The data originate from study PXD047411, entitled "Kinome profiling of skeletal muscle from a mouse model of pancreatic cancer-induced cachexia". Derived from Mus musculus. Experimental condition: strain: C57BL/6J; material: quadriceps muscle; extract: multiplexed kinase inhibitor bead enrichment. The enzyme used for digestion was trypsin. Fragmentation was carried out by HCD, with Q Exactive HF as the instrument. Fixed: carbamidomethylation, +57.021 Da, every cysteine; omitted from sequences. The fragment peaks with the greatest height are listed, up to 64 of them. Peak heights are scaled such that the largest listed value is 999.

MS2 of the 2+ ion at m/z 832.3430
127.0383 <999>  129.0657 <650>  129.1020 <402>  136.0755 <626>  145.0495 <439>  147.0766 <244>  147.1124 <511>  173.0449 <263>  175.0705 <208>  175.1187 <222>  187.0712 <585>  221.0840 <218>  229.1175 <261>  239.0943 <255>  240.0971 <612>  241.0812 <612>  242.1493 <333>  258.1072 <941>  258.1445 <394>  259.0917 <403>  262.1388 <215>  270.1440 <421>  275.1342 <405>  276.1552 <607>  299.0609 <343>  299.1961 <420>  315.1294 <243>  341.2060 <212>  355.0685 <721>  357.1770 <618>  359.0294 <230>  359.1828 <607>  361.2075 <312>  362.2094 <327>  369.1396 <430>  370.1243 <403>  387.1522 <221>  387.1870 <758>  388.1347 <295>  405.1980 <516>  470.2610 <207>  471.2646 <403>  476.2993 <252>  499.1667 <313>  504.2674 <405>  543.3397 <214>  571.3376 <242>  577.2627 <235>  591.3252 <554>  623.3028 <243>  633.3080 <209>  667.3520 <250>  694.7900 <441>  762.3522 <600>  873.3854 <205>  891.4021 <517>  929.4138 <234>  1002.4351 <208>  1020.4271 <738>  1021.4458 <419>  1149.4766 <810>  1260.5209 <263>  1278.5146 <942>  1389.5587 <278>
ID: AGEQEEEEEEVEEK
Reliability: 0.99
Error: -1.8 ppm
Share of listed intensity explained: 54%
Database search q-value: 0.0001
Organism: Mus musculus
Observed mass: 1662.671 Da
Assignments: 147.1124: y_1 +K; 276.1552: y_2 +E; 405.1980: y_3 +E; 504.2674: y_4 +V; 633.3080: y_5 +E; 762.3522: y_6 +E; 891.4021: y_7 +E; 1020.4271: y_8 +E; 1149.4766: y_9 +E; 1278.5146: y_10 +E; 129.0657: b_2 +AG; 258.1072: b_3 +E; 129.1020: y_1-H2O; 258.1445: y_2-H2O; 387.1870: y_3-H2O; 873.3854: y_7-H2O; 1002.4351: y_8-H2O; 1260.5209: y_10-H2O; 1389.5587: y_11-NH3; 694.7900: y_11-H2O^2; 240.0971: b_3-H2O; 369.1396: b_4-NH3; 187.0712: internal-GE; 229.1175: internal-EV; 241.0812: internal-EE-H2O; 259.0917: internal-EE; 315.1294: internal-GEQ; 370.1243: internal-EEE-H2O; 387.1522: internal-EQE; 388.1347: internal-EEE